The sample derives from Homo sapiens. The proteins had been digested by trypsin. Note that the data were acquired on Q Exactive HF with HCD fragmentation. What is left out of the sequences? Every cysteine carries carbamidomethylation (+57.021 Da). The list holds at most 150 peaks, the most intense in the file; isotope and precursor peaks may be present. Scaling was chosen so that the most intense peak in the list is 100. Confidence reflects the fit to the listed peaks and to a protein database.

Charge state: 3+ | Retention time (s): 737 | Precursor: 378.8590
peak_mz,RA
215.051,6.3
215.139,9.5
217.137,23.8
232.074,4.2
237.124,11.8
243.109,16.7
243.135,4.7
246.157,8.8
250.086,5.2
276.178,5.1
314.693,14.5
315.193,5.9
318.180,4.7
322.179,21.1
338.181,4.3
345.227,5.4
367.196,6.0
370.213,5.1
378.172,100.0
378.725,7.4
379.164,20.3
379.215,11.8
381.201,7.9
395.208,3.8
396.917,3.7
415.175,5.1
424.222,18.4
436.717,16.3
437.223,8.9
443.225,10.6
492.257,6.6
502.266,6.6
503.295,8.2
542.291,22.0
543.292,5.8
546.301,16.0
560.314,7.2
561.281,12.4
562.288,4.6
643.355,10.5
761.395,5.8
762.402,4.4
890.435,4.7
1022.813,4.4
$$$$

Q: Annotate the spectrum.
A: 367.20 [y3 +GYK], 424.22 [y4 +G], 561.28 [y5 +H], 761.40 [y6 +K(+72.02)], 381.20 [y6^2+], 890.44 [y7 +E], 502.27 [y8^2+ +I], 436.72 [y7-18^2+], 217.14 [a2], 415.18 [int. HGGY], 437.22 [y7-18^2+ iso1], 562.29 [y5 iso1], 762.40 [y6 iso1]

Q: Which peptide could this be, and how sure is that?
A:
#1 MIEK(+72.02)HGGYK (confidence 90%)